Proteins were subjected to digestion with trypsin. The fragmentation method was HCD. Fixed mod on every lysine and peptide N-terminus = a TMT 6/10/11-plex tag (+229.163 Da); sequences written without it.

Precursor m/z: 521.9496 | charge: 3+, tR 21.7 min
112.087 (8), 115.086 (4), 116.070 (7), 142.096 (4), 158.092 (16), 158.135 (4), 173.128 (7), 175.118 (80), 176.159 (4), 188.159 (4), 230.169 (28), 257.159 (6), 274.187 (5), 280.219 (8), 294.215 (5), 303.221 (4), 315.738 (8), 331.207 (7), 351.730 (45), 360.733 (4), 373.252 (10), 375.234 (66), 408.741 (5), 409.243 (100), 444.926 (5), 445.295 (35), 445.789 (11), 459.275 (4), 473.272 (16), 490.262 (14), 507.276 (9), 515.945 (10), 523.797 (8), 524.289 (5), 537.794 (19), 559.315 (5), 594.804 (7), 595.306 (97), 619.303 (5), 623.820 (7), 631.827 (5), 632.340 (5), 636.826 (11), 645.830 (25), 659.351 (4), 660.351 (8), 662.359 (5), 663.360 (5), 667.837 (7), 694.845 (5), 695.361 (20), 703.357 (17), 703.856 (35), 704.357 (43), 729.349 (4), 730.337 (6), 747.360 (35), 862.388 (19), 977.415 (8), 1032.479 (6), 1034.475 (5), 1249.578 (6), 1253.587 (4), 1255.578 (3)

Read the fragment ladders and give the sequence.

Converting the precursor at m/z 521.9496 (3+) to neutral mass gives 1562.827 Da.

y ladder, starting at 19.018 for water plus a proton, read from the C-terminus:
y1 175.118: +156.100 = R
y2 274.187: +99.069 = V
y3 375.234: +101.047 = T
y4 490.262: +115.028 = D
y5 619.303: +129.041 = E
y6 747.360: +128.057 = Q
y7 862.388: +115.028 = D
y8 977.415: +115.027 = D
From the last y ion up to MH+: 586.42 = K(+229.16) with the terminal +229.16

It matches KDDQEDTVR, which is 1562.831 Da by calculation.

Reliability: high, 90%
Explained peaks: 175.118: y1 | 274.187: y2 | 375.234: y3 | 490.262: y4 | 619.303: y5 | 747.360: y6 | 862.388: y7 | 977.415: y8 | 294.215: b1++ | 351.730: b2++ | 409.243: b3++ | 473.272: b4++ | 537.794: b5++ | 595.306: b6++ | 645.830: b7++ | 695.361: b8++ | 158.092: y1-NH3 | 257.159: y2-NH3 | 729.349: y6-H2O | 730.337: y6-NH3 | 636.826: b7-H2O++ | 515.945: prec-H2O+++ | 112.087: Imm-R-NH3 | 230.169: whole tag